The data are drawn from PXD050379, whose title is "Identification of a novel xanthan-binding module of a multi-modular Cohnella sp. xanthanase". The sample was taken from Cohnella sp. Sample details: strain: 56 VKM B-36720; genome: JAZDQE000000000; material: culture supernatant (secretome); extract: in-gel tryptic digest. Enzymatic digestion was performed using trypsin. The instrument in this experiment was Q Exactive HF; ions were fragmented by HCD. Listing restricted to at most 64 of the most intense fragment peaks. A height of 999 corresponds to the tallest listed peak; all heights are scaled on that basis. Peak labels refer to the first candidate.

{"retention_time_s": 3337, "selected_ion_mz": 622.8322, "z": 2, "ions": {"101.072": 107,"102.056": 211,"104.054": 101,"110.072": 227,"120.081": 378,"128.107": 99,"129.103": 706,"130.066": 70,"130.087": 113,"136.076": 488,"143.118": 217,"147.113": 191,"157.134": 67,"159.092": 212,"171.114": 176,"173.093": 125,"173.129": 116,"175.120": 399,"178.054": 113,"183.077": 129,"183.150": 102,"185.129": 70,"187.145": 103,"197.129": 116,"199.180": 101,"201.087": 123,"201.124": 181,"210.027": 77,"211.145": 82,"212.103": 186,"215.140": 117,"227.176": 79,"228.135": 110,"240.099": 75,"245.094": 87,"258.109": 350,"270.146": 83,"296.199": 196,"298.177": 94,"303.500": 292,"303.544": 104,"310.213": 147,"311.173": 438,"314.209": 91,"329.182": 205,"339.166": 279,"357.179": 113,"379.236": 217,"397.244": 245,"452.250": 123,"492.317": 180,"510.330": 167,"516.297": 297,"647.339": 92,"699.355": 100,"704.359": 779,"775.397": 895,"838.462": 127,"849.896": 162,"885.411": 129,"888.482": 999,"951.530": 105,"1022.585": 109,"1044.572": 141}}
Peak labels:
y8: 888.482
y7: 775.397
y6: 704.359
y1: 175.120
b3: 258.109
y4: 516.297
b4-18: 339.166
a1: 102.056
a4: 329.182
y10: 1044.572
b2-18: 183.077
a2: 173.093
b2: 201.087
b5-18: 452.250
b4: 357.179
AGV internal: 228.135
immonium M: 104.054
y5: 647.339
b3-18: 240.099
Shortlist: {"EAGVLAGMPLMR": "99%"}
Modifications: none
Molecular formula: C53H93N15O15S2
Monoisotopic mass: 1243.6417 Da
Precursor error: +6.5 ppm
Share of listed intensity explained: 42%
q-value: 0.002
Protein match: nicotinate-nucleotide diphosphorylase (carboxylating) (nadC, A0ABT6TT29)
Location: 55-66
Neutral mass: 1243.650 Da